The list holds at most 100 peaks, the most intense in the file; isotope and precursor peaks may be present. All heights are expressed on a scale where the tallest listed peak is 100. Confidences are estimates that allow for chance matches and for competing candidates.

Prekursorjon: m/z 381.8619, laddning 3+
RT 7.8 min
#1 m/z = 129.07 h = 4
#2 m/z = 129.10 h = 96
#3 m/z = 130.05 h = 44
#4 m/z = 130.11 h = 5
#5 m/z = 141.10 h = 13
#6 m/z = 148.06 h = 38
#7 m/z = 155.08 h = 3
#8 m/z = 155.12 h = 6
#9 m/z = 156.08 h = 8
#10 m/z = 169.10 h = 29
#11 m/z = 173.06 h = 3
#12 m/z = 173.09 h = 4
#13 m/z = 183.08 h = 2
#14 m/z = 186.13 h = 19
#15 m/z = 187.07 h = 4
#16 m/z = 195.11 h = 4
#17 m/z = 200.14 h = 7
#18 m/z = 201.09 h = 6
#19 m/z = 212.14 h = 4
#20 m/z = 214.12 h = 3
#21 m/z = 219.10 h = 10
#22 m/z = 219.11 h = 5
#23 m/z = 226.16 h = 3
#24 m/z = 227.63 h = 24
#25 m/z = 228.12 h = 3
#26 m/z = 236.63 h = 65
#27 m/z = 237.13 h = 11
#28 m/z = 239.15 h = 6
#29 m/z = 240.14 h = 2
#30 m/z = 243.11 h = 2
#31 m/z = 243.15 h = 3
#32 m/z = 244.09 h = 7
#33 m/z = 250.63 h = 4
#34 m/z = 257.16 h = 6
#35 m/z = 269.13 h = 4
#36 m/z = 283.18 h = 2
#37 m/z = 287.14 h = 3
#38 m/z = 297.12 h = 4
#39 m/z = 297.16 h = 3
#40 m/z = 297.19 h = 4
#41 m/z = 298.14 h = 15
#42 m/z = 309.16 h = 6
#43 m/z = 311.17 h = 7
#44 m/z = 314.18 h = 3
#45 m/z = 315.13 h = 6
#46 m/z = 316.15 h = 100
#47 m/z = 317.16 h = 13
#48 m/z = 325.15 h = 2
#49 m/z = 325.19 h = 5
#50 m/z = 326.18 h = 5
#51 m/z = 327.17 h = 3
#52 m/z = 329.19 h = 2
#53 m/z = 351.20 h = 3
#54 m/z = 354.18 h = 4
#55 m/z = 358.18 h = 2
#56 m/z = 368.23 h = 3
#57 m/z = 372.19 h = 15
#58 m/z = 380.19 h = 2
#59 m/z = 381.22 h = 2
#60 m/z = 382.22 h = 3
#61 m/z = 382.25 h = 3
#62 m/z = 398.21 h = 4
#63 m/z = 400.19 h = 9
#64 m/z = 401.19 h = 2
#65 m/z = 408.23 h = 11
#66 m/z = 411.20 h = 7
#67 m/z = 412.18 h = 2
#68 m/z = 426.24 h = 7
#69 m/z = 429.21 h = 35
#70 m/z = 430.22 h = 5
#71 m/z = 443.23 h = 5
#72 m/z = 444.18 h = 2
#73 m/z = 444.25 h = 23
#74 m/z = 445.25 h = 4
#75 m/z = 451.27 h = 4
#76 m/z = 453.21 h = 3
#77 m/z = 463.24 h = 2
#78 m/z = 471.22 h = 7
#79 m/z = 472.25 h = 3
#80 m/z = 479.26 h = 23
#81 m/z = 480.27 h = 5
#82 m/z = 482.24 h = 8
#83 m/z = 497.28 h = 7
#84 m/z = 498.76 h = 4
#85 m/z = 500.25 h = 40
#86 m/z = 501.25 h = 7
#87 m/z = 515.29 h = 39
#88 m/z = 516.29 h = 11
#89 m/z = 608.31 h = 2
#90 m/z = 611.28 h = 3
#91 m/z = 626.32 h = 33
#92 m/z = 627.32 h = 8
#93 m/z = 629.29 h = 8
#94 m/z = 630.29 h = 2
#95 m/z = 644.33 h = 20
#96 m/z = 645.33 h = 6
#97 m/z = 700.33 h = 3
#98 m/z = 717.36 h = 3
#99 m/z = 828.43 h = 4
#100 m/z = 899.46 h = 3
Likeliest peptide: GKADGAEAKPAE
Assignment confidence: confident, 99%
Runners-up: n/a
Modified residues: none
Chemical formula: C47H78N14O19
Matched intensity: 62%
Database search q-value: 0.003
Measured neutral mass: 1142.564 Da
Order taken from the database: G1-K2
Marked peaks: 148.06 = y(1)+; 219.10 = y(2)+; 316.15 = y(3)+; 444.25 = y(4)+; 515.29 = y(5)+; 644.33 = y(6)+; 186.13 = b(2)+; 257.16 = b(3)+; 372.19 = b(4)+; 429.21 = b(5)+; 500.25 = b(6)+; 250.63 = b(6)++; 629.29 = b(7)+; 700.33 = b(8)+; 828.43 = b(9)+; 463.24 = b(10)++; 498.76 = b(11)++; 130.05 = y(1)-H2O+; 201.09 = y(2)-H2O+; 298.14 = y(3)-H2O+; 426.24 = y(4)-H2O+; 497.28 = y(5)-H2O+; 626.32 = y(6)-H2O+; 169.10 = b(2)-NH3+; 239.15 = b(3)-H2O+; 240.14 = b(3)-NH3+; 354.18 = b(4)-H2O+; 411.20 = b(5)-H2O+; 412.18 = b(5)-NH3+; 482.24 = b(6)-H2O+; 611.28 = b(7)-H2O+; 472.25 = a(6)+; 129.07 = GA internal; 173.06 = DG internal; 187.07 = AD internal; 200.14 = KA internal; 226.16 = KP internal; 244.09 = ADG internal; 297.19 = AKP internal; 311.17 = EAK-H2O internal; 315.13 = ADGA internal; 329.19 = EAK internal; 368.23 = AKPA internal; 317.16 = y(3)+ isotope; 430.22 = b(5)+ isotope; 445.25 = y(4)+ isotope; 501.25 = b(6)+ isotope; 516.29 = y(5)+ isotope; 627.32 = y(6)-H2O+ isotope; 630.29 = b(7)+ isotope; 645.33 = y(6)+ isotope

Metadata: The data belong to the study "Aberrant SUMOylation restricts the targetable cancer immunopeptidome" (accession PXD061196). The sample is from Homo sapiens. Sample conditions: strain: Karpas-1106P; material: cells (cell line); health: primary mediastinal large B-cell lymphoma; extract: HLA class-I bound peptides (W6/32 immunopurification). The analysis was done without digesting the sample with a protease. How were the spectra acquired? On Q Exactive, using HCD.